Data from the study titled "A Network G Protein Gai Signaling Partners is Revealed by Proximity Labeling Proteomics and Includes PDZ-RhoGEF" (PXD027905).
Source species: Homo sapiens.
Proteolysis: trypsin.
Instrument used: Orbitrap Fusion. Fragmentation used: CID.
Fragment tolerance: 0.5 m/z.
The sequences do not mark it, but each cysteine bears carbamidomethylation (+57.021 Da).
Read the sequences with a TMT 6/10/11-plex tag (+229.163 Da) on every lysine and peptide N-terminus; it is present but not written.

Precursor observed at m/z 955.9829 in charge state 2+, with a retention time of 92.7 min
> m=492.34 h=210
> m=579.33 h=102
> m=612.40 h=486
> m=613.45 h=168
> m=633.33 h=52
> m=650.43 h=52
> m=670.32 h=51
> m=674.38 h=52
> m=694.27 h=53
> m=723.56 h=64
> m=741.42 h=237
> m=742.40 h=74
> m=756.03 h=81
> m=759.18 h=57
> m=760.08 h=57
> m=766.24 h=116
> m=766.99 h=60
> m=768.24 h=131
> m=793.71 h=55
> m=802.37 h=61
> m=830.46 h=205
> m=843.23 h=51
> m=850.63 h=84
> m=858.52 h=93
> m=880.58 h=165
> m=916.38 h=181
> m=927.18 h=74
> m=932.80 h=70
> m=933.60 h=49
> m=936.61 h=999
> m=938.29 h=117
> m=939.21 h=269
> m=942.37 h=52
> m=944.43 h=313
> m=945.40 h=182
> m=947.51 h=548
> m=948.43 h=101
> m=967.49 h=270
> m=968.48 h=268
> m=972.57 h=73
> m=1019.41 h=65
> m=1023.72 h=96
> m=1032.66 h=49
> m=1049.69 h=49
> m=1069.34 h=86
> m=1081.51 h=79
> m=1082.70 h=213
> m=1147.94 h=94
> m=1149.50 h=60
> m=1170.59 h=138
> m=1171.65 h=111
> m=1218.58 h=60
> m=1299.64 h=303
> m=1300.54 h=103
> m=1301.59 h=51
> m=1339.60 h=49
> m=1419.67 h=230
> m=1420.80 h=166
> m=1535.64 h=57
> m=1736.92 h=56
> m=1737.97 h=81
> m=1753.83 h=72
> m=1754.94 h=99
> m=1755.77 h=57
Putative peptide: FDSNHNPEEPNIIR [almost certain, 99%]
Modifications: only the fixed ones; Error: +1.4 ppm; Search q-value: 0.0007; Observed mass: 1909.951 Da; Order not shown by the fragments: F1-D2, P7-E8, P10-N11
Fragment assignments:
> m=492.34 h=210 b2+
> m=579.33 h=102 b3+
> m=612.40 h=486 y5+
> m=613.45 h=168 y5+ isotope
> m=633.33 h=52 ?
> m=650.43 h=52 b9++
> m=670.32 h=51 ?
> m=674.38 h=52 ?
> m=694.27 h=53 ?
> m=723.56 h=64 y6-H2O+
> m=741.42 h=237 y6+
> m=742.40 h=74 y6+ isotope
> m=756.03 h=81 b11++
> m=759.18 h=57 ?
> m=760.08 h=57 ?
> m=766.24 h=116 ?
> m=766.99 h=60 ?
> m=768.24 h=131 ?
> m=793.71 h=55 ?
> m=802.37 h=61 a5+
> m=830.46 h=205 b5+
> m=843.23 h=51 ?
> m=850.63 h=84 ?
> m=858.52 h=93 ?
> m=880.58 h=165 ?
> m=916.38 h=181 a6+
> m=927.18 h=74 ?
> m=932.80 h=70 ?
> m=933.60 h=49 ?
> m=936.61 h=999 ?
> m=938.29 h=117 ?
> m=939.21 h=269 ?
> m=942.37 h=52 ?
> m=944.43 h=313 b6+
> m=945.40 h=182 b6+ isotope
> m=947.51 h=548 ?
> m=948.43 h=101 ?
> m=967.49 h=270 y8+
> m=968.48 h=268 ?
> m=972.57 h=73 ?
> m=1019.41 h=65 ?
> m=1023.72 h=96 ?
> m=1032.66 h=49 ?
> m=1049.69 h=49 ?
> m=1069.34 h=86 ?
> m=1081.51 h=79 y9+
> m=1082.70 h=213 ?
> m=1147.94 h=94 ?
> m=1149.50 h=60 ?
> m=1170.59 h=138 b8+
> m=1171.65 h=111 b8+ isotope
> m=1218.58 h=60 y10+
> m=1299.64 h=303 b9+
> m=1300.54 h=103 b9+ isotope
> m=1301.59 h=51 ?
> m=1339.60 h=49 ?
> m=1419.67 h=230 y12+
> m=1420.80 h=166 y12+ isotope
> m=1535.64 h=57 ?
> m=1736.92 h=56 b13+
> m=1737.97 h=81 ?
> m=1753.83 h=72 ?
> m=1754.94 h=99 ?
> m=1755.77 h=57 ?